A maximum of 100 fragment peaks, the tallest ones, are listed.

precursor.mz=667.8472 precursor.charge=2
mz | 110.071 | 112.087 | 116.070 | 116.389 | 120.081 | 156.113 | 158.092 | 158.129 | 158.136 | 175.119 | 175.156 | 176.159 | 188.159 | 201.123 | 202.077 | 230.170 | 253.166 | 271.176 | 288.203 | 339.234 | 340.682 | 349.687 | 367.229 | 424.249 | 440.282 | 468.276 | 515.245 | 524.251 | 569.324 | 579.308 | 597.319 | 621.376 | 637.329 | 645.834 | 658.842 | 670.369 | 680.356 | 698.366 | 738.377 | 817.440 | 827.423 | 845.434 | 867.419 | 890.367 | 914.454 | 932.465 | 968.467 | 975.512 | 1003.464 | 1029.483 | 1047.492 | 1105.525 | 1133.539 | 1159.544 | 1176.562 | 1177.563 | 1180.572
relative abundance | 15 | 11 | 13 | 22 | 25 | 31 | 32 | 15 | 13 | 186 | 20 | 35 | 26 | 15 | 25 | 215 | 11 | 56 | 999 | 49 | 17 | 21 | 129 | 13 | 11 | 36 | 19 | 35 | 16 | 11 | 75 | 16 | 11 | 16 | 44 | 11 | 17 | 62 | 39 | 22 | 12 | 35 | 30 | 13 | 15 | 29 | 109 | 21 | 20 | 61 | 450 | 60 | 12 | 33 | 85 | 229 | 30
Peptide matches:
1) (+229.16)-HTETFSDIR, secure
Modified residues: a TMT 6/10/11-plex tag on the N-terminus
Calculated monoisotopic mass: 1333.6829 Da
Precursor mass error: -2.3 ppm
Explained intensity: 79%
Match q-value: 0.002
Neutral mass: 1333.680 Da
Residues the ladder does not order: none
Annotated peaks:
288.203 → y_2
1047.492 → b_7
230.170 → intact tag
175.119 → y_1
367.229 → b_1
968.467 → y_8
597.319 → b_3
698.366 → b_4
1029.483 → b_7-H2O
271.176 → y_2-NH3
339.234 → a_1
658.842 → prec-H2O^2
738.377 → y_6
468.276 → b_2
845.434 → b_5
524.251 → b_7^2
158.092 → y_1-NH3
867.419 → y_7
932.465 → b_6
120.081 → immonium F
817.440 → a_5
349.687 → b_4^2
515.245 → b_7-H2O^2
680.356 → b_4-H2O
340.682 → b_4-H2O^2
569.324 → a_3
110.071 → immonium H
914.454 → b_6-H2O
827.423 → b_5-H2O
112.087 → immonium R-NH3
637.329 → y_5
579.308 → b_3-H2O
670.369 → a_4
440.282 → a_2

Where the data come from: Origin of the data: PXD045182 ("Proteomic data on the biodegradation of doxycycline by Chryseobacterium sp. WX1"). Origin (species): Chryseobacterium sp. P567. The proteins were cleaved with trypsin. Mass spectrometer: Orbitrap Exploris 480. Fragmentation method: HCD.